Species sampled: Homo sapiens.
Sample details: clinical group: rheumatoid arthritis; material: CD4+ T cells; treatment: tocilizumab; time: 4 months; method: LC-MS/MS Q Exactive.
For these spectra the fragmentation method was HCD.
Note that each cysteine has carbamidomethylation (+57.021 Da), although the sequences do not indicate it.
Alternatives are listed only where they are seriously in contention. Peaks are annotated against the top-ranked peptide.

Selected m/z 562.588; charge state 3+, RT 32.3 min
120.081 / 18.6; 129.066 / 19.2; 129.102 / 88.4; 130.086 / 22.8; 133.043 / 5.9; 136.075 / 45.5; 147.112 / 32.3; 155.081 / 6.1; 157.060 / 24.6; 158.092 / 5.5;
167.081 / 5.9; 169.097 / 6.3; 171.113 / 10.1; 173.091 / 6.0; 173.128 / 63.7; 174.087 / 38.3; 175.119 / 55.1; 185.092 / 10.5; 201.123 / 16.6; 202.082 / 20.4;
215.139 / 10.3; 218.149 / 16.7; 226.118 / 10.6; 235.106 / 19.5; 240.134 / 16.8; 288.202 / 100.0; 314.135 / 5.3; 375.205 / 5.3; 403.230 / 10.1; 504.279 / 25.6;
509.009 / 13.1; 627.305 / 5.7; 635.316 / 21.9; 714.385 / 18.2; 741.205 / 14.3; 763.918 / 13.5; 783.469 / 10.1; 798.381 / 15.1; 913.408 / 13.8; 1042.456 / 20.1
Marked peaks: 175.119 (y1+ +R); 288.202 (y2+ +L); 403.230 (y3+ +D); 504.279 (y4+ +T); 635.316 (y5+ +M); 798.381 (y6+ +Y); 913.408 (y7+ +D); 1042.456 (y8+ +E); 202.082 (b2+ +NS); 158.092 (y1-NH3+); 174.087 (a2+); 167.081 (int SP-H2O); 185.092 (int SP); 314.135 (int PTD); 136.075 (Imm-Y)
Putative IDs:
- NSPTDKEDYMTDLR at M+1 90%
Molecular formula: C69H109N19O28S
Matched intensity: 45%
Organism: Homo sapiens
Residues the ladder does not order: N1-S2, P3-K6